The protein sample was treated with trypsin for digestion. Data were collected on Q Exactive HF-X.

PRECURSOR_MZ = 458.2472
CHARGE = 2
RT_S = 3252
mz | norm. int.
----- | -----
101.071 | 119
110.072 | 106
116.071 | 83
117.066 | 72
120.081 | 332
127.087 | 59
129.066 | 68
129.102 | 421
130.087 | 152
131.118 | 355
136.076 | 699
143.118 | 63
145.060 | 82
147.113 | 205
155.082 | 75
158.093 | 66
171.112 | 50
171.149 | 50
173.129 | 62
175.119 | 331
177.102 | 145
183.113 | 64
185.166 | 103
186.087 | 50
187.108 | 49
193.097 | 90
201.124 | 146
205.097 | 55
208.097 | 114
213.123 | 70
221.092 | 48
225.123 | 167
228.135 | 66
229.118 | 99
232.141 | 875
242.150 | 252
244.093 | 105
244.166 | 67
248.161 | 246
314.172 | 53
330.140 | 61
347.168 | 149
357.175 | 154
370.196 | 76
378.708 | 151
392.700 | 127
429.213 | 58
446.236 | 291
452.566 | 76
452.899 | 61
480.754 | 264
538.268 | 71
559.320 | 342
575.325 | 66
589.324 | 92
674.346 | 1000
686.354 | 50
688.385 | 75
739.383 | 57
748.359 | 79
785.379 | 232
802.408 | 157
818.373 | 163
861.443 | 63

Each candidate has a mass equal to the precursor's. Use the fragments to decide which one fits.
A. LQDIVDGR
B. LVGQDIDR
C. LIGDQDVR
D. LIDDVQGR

Option A. b and y ions matched in the spectrum: 9 for A, 2 for B, 2 for C and 3 for D.

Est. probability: 99%
Fragment ions:
  175.119 y1
  232.141 y2
  347.168 y3
  446.236 y4
  559.320 y5
  674.346 y6
  802.408 y7
  242.150 b2
  357.175 b3
  158.093 y1-17
  330.140 y3-17
  429.213 y4-17
  785.379 y7-17
  392.700 y7-18(2+)
  225.123 b2-17
  201.124 internal DI-28
  229.118 internal DI
  244.093 internal QD
  101.071 Q immonium